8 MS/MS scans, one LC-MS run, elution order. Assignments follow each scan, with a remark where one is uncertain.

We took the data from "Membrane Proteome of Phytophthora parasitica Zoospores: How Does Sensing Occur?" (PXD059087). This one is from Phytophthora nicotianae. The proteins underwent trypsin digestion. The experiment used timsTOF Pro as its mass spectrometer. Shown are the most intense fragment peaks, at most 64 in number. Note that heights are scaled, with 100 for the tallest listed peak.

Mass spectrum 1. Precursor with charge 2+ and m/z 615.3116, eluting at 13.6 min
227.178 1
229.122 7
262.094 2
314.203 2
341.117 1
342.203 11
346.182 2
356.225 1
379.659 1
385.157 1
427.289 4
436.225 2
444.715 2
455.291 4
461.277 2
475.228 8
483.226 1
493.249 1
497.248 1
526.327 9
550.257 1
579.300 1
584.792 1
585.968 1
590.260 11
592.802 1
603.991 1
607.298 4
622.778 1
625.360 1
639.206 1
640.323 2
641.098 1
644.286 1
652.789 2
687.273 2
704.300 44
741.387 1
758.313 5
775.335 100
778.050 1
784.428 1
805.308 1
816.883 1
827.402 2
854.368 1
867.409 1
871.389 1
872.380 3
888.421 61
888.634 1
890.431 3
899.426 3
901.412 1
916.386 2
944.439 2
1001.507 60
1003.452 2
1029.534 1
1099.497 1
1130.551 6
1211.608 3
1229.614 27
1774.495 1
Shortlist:
1. VEIIANDQ(+0.98)GNR: 0.90
Bonds covered: 8 of 10
Matched peaks: y3 346.182, y4 475.228, y5 590.260, y6 704.300, y7 775.335, y8 888.421, y8++ 444.715, y9 1001.507, y10 1130.551, b2 229.122, b3 342.203, b4 455.291, b5 526.327, y6-NH3 687.273, y7-NH3 758.313, y7-NH3++ 379.659, y8-NH3 871.389, b8-NH3 867.409, parent 1229.614, internal-II 227.178

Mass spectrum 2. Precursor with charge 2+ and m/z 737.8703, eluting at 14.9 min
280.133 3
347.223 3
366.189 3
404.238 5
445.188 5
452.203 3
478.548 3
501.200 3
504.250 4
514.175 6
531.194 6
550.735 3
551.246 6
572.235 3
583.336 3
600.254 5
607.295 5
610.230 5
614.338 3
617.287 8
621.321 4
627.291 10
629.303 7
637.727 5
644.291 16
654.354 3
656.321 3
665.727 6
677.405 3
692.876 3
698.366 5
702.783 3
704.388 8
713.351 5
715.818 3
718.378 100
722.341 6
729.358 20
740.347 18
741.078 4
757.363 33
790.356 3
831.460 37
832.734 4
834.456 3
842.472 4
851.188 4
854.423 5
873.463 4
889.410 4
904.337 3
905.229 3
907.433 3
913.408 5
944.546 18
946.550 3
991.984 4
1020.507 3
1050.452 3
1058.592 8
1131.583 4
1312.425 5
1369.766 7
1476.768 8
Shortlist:
1. GC(+71.04)GQNIIPSSTGAAK: 0.35
Matched peaks: y7 621.321, y8 718.378, y9 831.460, y10 944.546, y11 1058.592, b5 531.194, b6 644.291, b7 757.363, b8 854.423, b5-NH3 514.175, b7-NH3 740.347, parent-NH3++ 729.358

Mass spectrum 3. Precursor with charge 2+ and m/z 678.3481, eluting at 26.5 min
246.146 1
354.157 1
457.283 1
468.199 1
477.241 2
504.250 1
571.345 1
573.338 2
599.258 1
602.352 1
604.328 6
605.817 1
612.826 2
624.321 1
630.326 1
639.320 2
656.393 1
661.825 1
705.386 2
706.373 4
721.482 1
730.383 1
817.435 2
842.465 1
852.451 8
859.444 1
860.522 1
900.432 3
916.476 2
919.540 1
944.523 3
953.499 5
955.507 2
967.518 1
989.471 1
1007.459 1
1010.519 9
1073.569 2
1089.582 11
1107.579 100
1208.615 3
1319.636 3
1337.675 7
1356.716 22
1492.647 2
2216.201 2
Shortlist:
1. FTPGTFTNQ(+0.98)ITK: 0.50
2. FTPGTFTN(+0.98)QITK: 0.45
The site of the modification is ambiguous.
Matched peaks for the leading candidate: y5 604.328, y6 705.386, y7 852.451, y8 953.499, y9 1010.519, y10 1107.579, y11 1208.615, b5 504.250, y10-H2O 1089.582

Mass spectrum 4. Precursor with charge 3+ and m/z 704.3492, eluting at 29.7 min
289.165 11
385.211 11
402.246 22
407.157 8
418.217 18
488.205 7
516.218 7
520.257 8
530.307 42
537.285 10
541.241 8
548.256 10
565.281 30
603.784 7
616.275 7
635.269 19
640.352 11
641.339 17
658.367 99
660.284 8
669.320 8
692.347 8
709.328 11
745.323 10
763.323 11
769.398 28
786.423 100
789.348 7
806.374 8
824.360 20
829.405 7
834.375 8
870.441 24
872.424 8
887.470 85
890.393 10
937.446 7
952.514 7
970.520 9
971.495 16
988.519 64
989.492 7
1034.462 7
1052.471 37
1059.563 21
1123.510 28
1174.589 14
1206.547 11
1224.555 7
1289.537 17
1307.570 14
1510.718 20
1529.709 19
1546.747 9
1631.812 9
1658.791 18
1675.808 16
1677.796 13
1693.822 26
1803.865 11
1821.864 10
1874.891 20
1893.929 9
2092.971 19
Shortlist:
1. AFAQFGSDLDATTQQQLNR: 0.99
Bonds covered: 14 of 18
Peptide ends: one end was not made by the enzyme
Matched peaks: y2 289.165, y3 402.246, y4 530.307, y5 658.367, y6 786.423, y7 887.470, y8 988.519, y9 1059.563, y10 1174.589, y14 1546.747, y15 1693.822, y16 1821.864, b5 565.281, b7 709.328, b8 824.360, b9 937.446, b10 1052.471, b11 1123.510, b12 1224.555, y5-NH3 641.339, y6-NH3 769.398, y7-NH3 870.441, y8-H2O 970.520, y8-NH3 971.495, y14-NH3 1529.709, y15-H2O 1675.808, y16-H2O 1803.865, y17-H2O 1874.891, b5-NH3 548.256, b10-H2O 1034.462, b12-H2O 1206.547, a5 537.285, internal-FGSD 407.157

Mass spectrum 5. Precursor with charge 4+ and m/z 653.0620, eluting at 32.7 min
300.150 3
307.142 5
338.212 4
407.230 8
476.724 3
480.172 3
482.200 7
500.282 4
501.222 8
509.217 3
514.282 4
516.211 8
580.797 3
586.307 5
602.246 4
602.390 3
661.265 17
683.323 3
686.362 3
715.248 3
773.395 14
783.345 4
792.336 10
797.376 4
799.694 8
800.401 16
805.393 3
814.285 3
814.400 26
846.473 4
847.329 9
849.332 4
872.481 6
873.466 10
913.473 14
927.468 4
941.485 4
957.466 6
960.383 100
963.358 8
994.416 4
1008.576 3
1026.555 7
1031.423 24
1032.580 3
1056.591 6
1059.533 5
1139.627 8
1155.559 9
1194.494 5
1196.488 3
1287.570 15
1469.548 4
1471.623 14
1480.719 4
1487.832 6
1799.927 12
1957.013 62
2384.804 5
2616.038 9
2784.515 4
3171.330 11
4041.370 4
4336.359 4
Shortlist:
1. VIDNEKDVLLEFYAP(+15.99)WC(+57.02)GHC(+57.02)K: 0.50
2. VIDNEKDVLLEFYAPW(+15.99)C(+57.02)GHC(+57.02)K: 0.25
The site of the modification is ambiguous.
Matched peaks for the leading candidate: y2 307.142, y4 501.222, y5 661.265, y6 847.329, y7 960.383, y8 1031.423, y8++ 516.211, y9 1194.494, y12++ 792.336, y19+++ 799.694, b7 814.400, b8 913.473, b9 1026.555, b10 1139.627, y12-H2O++ 783.345, b7-NH3 797.376

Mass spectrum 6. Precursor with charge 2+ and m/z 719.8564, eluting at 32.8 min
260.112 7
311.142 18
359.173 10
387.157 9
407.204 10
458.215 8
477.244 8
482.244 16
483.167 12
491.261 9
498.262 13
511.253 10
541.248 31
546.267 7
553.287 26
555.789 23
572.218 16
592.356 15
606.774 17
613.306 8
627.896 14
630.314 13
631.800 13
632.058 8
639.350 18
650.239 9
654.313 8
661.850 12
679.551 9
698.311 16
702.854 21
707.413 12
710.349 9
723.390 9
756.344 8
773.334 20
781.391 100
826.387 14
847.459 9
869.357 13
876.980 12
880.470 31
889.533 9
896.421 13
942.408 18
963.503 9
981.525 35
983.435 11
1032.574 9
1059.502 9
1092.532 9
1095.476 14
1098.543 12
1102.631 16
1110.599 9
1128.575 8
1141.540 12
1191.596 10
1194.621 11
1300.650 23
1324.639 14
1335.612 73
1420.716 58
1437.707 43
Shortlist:
1. YFFTVIDAP(+15.99)GHR: 0.65
2. YFFTVIDAPGH(+15.99)R: 0.05
The site of the modification is ambiguous.
Matched peaks for the leading candidate: y4 482.244, y5 553.287, y7 781.391, y8 880.470, y9 981.525, y9++ 491.261, y10 1128.575, b2 311.142, b3 458.215, y9-H2O 963.503, y10-H2O++ 555.789, b4-H2O 541.248

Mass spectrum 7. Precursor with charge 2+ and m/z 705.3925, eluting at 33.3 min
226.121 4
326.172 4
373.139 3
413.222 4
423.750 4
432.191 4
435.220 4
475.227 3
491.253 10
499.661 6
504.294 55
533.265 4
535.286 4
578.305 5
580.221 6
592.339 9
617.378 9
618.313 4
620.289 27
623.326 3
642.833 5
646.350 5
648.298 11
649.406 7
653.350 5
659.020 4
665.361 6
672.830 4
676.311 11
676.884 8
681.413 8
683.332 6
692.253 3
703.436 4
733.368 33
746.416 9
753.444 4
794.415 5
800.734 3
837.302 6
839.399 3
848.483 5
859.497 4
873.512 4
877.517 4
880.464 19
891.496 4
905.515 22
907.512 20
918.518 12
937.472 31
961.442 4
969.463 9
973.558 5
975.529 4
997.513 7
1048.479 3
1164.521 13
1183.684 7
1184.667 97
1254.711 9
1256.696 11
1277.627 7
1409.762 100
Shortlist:
1. GPAPLNLEIPPYK with an M+1 precursor: 0.60
Matched peaks: y4 504.294, y5 617.378, y6 746.416, y7 859.497, y8 973.558, y10 1183.684, y10++ 592.339, y11 1254.711, b3 226.121, b9 905.515, b7-NH3 646.350, a9 877.517

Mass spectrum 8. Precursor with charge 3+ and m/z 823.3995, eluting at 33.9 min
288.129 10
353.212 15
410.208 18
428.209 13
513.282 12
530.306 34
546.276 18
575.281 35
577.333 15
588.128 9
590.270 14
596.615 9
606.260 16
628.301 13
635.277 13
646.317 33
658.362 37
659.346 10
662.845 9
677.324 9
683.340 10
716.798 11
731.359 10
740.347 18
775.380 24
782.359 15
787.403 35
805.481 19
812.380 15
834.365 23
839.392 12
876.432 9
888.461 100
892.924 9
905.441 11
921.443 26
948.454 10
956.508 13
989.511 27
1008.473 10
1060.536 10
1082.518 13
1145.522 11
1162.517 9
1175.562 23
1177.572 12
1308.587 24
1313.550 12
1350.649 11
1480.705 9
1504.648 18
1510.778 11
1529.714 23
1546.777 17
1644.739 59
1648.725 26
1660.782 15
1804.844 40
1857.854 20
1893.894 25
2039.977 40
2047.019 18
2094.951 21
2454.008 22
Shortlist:
1. EVQAFAQFGSDLDATTQ(+0.98)QQLNR: 0.75
2. EVQAFAQFGSDLDATTQQ(+0.98)QLNR: 0.20
The site of the modification is ambiguous.
Matched peaks for the leading candidate: y4 530.306, y5 658.362, y6 787.403, y7 888.461, y9 1060.536, y10 1175.562, y17 1893.894, b4 428.209, b5 575.281, b6 646.317, b8 921.443, y4-NH3 513.282, y14-H2O 1529.714, y15-NH3++ 839.392, y16-H2O 1804.844, y19-NH3 2094.951, b6-H2O 628.301, b11-H2O 1162.517